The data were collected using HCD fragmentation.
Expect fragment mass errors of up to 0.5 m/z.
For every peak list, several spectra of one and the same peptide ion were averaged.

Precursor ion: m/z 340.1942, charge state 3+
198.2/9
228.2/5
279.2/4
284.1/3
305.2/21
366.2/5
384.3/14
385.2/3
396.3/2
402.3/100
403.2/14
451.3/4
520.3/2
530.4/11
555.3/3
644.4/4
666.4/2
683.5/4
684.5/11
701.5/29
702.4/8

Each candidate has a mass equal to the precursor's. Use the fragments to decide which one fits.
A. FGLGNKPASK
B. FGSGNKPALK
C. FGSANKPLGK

Candidate A: FGLGNKPASK. b and y ions that find a matching peak: 5 for A, 0 for B and 1 for C.

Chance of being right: 0.99
What each peak is: 305.2 is y_3, 384.3 is y_4-H2O or b_8-H2O++, 402.3 is y_4, 403.2 is y_4 isotope, 530.4 is y_5, 644.4 is y_6, 683.5 is y_7-H2O, 684.5 is y_7-NH3, 701.5 is y_7, 702.4 is y_7 isotope